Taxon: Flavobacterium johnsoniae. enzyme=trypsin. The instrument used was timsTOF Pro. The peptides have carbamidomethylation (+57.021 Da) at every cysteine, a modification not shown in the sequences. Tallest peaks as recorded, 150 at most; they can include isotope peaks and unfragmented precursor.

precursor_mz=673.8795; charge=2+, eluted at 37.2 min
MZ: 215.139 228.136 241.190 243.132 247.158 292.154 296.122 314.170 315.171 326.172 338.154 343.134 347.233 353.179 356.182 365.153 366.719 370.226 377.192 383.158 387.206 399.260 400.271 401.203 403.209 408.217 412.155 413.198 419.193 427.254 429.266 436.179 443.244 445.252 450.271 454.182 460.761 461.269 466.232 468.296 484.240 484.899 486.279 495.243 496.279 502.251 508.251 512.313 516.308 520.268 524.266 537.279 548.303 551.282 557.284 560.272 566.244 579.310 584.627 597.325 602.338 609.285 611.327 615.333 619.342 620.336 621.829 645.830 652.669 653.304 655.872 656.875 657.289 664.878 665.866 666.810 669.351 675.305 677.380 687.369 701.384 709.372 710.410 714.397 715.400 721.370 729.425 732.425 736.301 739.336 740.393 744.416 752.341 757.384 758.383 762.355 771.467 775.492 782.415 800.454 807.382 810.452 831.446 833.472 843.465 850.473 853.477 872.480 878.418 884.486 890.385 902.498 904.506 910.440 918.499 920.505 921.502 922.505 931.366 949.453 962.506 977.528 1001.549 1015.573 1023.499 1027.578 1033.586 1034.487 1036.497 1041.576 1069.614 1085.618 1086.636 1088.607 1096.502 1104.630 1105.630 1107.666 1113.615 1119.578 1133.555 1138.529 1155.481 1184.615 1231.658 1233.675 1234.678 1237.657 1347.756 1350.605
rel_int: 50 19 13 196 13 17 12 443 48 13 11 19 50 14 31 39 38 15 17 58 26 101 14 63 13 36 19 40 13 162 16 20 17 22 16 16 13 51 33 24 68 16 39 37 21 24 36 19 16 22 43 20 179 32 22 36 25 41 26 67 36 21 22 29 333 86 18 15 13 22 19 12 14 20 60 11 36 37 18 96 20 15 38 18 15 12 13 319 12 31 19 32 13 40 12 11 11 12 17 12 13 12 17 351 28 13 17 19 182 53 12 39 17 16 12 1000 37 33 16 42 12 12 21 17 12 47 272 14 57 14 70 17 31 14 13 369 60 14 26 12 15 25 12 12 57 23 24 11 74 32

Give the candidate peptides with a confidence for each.
IEAISTIASNISK - 99%

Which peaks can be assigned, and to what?
y9 = 920.505, b3 = 314.170, y11 = 1104.630, y8 = 833.472, y6 = 619.342, y7 = 732.425, y10 = 1033.586, b2 = 243.132, y5 = 548.303, b4 = 427.254, a4 = 399.260, b6-18 = 597.325, int EAIS = 401.203, y11 M+1 = 1105.630, y4 = 461.269, a2 = 215.139, y3 = 347.233, b3 M+1 = 315.171, y9-18 = 902.498, y7^2 = 366.719, b7-18 = 710.410, y9 M+1 = 921.502, y9 M+2 = 922.505, b6 = 615.333, b11 = 1113.615, y12 M+1 = 1234.678, y12 = 1233.675, b5-18 = 496.279, p-18^2 = 664.878, int NI = 228.136, y10-18 = 1015.573, a11 = 1085.618, y9^2 = 460.761

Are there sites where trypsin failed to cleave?
Zero missed sites.

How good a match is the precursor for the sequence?
Error in ppm: -0.6 (calculated m/z 673.8799).